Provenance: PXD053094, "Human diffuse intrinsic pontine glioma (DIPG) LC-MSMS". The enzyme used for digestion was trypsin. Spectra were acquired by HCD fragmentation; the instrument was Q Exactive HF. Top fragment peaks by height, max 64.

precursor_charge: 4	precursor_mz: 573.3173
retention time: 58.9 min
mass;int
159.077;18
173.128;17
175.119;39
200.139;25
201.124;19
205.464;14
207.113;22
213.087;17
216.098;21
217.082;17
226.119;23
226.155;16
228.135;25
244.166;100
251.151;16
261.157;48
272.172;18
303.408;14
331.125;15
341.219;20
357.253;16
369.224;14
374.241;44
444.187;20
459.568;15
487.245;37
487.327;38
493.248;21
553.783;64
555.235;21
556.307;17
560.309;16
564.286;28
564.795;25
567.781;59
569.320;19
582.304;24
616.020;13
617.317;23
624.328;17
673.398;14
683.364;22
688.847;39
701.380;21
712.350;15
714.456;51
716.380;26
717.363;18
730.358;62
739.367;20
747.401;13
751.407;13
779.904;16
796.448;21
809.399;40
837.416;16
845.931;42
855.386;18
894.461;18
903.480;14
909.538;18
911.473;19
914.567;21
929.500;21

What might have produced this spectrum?
SALHHAVHSGHLETVNLLLNK
Est. probability: 0.99
Alternative assignments: none in contention

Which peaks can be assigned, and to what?
261.157 -> y2 +NK; 374.241 -> y3 +L; 487.327 -> y4 +L; 244.166 -> y4^2+; 714.456 -> y6 +NL; 914.567 -> y8 +TV; 159.077 -> b2 +SA; 617.317 -> b6; 716.380 -> b7 +V; 567.781 -> b11^2+; 624.328 -> b12^2+ +L; 688.847 -> b13^2+ +E; 459.568 -> b13^3+; 739.367 -> b14^2+ +T; 493.248 -> b14^3+; 845.931 -> b16^2+ +VN; 564.286 -> b16^3+; 730.358 -> b14-H2O^2+; 779.904 -> b15-H2O^2+; 837.416 -> b16-NH3^2+; 173.128 -> internal TV-CO; 200.139 -> internal NL-CO; 201.124 -> internal TV; 228.135 -> internal NL; 251.151 -> internal LH; 341.219 -> internal NLL

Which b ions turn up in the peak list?
b2, b6, b7, b11, b12, b13, b14 and b16.